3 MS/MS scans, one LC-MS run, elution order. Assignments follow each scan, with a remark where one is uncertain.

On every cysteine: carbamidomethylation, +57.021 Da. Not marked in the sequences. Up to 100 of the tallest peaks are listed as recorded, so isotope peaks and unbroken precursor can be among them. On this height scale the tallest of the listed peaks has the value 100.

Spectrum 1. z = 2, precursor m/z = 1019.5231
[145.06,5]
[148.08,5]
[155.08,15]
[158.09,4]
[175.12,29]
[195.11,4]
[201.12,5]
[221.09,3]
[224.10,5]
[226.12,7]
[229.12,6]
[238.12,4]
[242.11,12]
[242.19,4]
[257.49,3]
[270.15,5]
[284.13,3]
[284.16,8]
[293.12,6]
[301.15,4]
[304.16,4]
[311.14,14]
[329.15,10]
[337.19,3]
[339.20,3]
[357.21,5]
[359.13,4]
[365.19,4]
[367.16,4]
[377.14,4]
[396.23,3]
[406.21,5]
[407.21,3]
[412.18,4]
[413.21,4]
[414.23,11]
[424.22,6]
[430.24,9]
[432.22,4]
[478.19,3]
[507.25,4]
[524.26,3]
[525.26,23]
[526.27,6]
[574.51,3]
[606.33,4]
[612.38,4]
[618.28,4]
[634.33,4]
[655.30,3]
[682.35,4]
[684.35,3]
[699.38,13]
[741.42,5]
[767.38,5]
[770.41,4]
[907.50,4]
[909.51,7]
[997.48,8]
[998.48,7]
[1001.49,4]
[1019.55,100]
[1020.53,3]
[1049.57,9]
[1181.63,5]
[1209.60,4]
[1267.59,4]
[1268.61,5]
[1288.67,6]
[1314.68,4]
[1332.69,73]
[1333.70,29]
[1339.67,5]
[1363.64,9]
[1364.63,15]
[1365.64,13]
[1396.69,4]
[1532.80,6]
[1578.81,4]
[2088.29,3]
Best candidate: PGSSLTVPGEGM(+15.99)PLPATPSAR
Match probability: 0.90
Also possible: none in contention
Monoisotopic mass: 2037.0201 Da | Residues whose order the peaks leave open: P1-G2, L5-V7, P8-M12, P13-L14, P15-T17, P18-A20
Fragment annotation: 155.08 b2; 158.09 y1-NH3; 175.12 y1; 224.10 b3-H2O; 242.11 b3; 270.15 internal PAT; 284.13 internal PGE; 301.15 a4; 311.14 b4-H2O; 329.15 b4; 413.21 y4-NH3; 424.22 b5-H2O; 430.24 y4; 525.26 b6-H2O; 526.27 b6-H2O 13C; 682.35 y7-NH3; 699.38 y7; 909.51 y9; 1049.57 y11-CH4SO; 1332.69 y14-CH4SO; 1333.70 y14-CH4SO 13C; 1339.67 b14; 1396.69 y14; 1532.80 y16-CH4SO

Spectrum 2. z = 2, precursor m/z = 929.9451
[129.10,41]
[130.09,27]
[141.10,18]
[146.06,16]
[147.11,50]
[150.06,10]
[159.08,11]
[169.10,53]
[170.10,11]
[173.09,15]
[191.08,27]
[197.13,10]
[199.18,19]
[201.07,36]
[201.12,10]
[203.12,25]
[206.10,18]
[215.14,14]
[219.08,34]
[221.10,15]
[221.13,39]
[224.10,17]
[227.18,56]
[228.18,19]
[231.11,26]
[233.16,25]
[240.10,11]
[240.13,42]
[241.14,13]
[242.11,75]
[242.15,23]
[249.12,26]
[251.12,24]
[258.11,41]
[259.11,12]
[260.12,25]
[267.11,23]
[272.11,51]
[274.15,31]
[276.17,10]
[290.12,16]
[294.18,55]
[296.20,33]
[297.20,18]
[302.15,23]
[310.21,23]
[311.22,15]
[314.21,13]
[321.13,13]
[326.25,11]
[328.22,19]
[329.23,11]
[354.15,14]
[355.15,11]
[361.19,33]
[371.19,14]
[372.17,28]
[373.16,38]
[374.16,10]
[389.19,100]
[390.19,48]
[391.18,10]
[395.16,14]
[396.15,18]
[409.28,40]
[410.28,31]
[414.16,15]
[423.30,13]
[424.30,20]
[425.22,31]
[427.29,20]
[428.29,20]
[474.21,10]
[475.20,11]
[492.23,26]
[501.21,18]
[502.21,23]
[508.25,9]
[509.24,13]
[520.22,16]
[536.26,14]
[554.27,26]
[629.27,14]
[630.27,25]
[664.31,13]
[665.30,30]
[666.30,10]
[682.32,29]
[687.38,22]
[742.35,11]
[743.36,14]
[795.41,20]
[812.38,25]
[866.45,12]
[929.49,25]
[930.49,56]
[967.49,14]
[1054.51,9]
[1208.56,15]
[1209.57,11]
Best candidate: MSATFIGN(-17.03)STAIQEMFK
Match probability: 0.70
Also possible: none in contention
Fragment annotation: 129.10 y1-H2O; 130.09 y1-NH3; 147.11 y1; 191.08 a2; 201.07 b2-H2O; 219.08 b2; 242.11 internal SAT-H2O; 260.12 internal SAT; 272.11 b3-H2O; 276.17 y2-H2O; 290.12 b3; 294.18 y2; 373.16 b4-H2O; 374.16 b4-H2O 13C; 425.22 y3; 520.22 b5-H2O; 536.26 y4-H2O; 554.27 y4; 664.31 y5-H2O; 665.30 y5-NH3; 666.30 y5-NH3 13C; 682.32 y5; 795.41 y6; 866.45 y7; 967.49 y8; 1054.51 y9; 1208.56 y11; 1209.57 y11 13C

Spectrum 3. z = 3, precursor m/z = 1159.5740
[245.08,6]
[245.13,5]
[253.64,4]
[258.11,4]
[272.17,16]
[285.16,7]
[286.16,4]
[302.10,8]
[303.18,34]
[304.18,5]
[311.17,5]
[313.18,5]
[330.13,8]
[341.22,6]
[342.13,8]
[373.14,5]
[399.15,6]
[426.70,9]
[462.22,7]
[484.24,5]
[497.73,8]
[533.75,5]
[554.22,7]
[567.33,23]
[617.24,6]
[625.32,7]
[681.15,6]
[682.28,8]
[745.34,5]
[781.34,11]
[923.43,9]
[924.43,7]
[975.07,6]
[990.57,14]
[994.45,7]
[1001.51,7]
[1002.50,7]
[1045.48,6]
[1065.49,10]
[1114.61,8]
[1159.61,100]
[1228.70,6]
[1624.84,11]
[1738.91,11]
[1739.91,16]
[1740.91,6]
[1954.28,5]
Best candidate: HESAEQVAAAAAAGEDEVPEDGILINGLWIDGAR picked at isotope +2
Match probability: 0.85
Also possible: none in contention
Monoisotopic mass: 3473.6699 Da | From protein: AAA+ ATPase domain-containing protein (CHLRE_14g627576v5, A0A2K3CYE9) | Residues whose order the peaks leave open: H1-E5, A12-V18, P19-L24, N26-D31, G32-R34
Fragment annotation: 245.08 internal ED; 258.11 internal EQ; 285.16 internal ING; 286.16 y3-NH3; 302.10 internal GED; 303.18 y3; 304.18 y3 13C; 313.18 internal VAAA; 341.22 internal LIN; 342.13 internal PED; 373.14 internal AGED; 399.15 internal PEDG; 426.70 b8++; 462.22 b9++; 497.73 b10++; 554.22 b5; 625.32 internal PEDGIL; 682.28 b6; 781.34 b7; 923.43 b9; 924.43 b9 13C; 994.45 b10; 1001.51 y9; 1065.49 b11; 1114.61 y10; 1624.84 y15-NH3; 1738.91 y16; 1739.91 y16 13C; 1740.91 y16 13C2

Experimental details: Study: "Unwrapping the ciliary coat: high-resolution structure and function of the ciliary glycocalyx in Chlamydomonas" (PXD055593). Organism of origin: Chlamydomonas reinhardtii. Experimental condition: strain: M32; genotype: wild type; material: isolated cilia. Cleavage enzyme: trypsin. How were the spectra acquired? On Q Exactive HF, using HCD.